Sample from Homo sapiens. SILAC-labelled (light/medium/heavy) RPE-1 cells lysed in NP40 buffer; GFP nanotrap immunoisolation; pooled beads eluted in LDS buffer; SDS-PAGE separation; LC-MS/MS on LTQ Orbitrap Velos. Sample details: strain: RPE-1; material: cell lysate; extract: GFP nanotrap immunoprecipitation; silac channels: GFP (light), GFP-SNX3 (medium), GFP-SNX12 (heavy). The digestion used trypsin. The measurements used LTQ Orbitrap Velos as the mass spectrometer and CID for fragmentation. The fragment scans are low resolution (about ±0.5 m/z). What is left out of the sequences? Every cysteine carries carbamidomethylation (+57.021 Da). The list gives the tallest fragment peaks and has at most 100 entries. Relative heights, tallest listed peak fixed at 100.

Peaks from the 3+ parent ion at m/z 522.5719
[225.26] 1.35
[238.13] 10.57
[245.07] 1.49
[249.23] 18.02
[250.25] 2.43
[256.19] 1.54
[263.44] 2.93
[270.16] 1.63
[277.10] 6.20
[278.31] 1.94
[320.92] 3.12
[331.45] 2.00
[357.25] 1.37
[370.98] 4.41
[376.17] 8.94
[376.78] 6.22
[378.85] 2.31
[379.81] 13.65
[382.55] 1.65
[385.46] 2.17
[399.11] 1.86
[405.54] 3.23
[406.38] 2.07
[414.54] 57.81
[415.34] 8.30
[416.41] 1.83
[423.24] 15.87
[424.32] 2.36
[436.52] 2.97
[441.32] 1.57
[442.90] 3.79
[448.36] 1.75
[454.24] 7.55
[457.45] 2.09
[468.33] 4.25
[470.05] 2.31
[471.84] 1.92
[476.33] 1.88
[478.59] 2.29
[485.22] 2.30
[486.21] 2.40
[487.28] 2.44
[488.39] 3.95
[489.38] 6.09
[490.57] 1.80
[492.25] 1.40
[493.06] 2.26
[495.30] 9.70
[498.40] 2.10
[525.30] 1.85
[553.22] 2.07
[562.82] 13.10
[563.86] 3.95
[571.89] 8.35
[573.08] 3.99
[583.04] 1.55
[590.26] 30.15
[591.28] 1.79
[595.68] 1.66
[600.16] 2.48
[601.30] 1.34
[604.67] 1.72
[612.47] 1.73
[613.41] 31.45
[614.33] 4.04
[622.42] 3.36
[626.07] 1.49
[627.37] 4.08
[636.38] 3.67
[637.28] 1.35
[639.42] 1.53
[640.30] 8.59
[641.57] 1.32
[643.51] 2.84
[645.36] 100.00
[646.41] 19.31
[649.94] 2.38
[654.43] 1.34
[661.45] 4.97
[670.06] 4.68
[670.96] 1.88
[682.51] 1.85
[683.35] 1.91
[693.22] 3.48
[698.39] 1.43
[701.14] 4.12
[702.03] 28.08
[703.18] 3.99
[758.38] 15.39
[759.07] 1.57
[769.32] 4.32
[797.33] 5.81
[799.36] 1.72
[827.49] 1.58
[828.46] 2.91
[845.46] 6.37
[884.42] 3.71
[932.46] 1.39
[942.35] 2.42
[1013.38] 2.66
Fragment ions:
y3: 454.24
y5: 640.30
y6: 769.32
y7: 884.42
y7++: 442.90
y8: 1013.38
y9++: 571.89
y10++: 645.36
y11++: 702.03
b2: 277.10
b4: 553.22
b6: 797.33
y9-H2O++: 562.82
a2: 249.23
Assignment: YLM[Oxidation]EEDEDAYK[Label:13C(6)15N(2)]K[Label:13C(6)15N(2)]
Assignment confidence: almost certain
PTMs: oxidation on M3, a heavy SILAC label on K11 and a heavy SILAC label on K12
Elemental formula: C55[13C]12H100N10[15N]4O26S
Calculated monoisotopic mass: 1564.6938 Da
Backbone bonds with an ion: 8 of 11
Protein match: Large ribosomal subunit protein uL18 (RPL5, P46777)
Residues: 210-221
Taxon: Homo sapiens
Precursor neutral mass: 1564.694 Da
Order not fixed by the main ion series: D8-A9, Y10-K12